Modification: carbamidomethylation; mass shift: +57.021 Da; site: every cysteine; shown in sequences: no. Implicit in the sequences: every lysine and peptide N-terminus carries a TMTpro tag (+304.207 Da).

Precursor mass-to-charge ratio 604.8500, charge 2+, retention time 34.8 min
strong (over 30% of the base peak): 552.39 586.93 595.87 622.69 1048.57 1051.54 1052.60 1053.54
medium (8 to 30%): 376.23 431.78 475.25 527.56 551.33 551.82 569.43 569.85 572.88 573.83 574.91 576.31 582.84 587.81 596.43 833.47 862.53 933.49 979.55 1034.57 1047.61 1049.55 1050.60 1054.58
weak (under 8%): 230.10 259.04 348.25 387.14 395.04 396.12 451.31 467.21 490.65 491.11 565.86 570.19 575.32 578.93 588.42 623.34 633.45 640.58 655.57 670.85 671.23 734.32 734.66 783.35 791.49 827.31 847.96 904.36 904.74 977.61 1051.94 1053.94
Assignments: 633.45 = y6 | 734.32 = y7 | 833.47 = y8 | 376.23 = b1 | 475.25 = b2 | 576.31 = b3 | 791.49 = b5 | 862.53 = b6 | 933.49 = b7 | 1034.57 = b8 | 259.04 = y2-17 | 348.25 = a1 | 595.87 = p-18(2+)
Rank 1: AVTSQAATR [90%]
Modifications: only the fixed ones; Formula: C44[13C]7H90N14[15N]2O17; Error: +0.7 ppm; Explained intensity: 17%; Bond coverage: 7 of 8; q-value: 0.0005; Taxon: Streptomyces formicae; Neutral mass: 1207.685 Da

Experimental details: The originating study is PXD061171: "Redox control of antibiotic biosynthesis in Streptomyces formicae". The sample analysed here came from Streptomyces formicae. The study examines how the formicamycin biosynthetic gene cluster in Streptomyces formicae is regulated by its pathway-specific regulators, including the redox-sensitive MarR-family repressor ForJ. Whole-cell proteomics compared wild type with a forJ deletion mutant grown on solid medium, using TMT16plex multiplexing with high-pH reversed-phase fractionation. The sample: material: whole-cell biomass; medium: SFM agar; time: 5 days growth. Protease for the digest: trypsin. Acquisition details: instrument Orbitrap Eclipse, fragmentation CID. The fragment scans are low resolution (about ±0.5 m/z).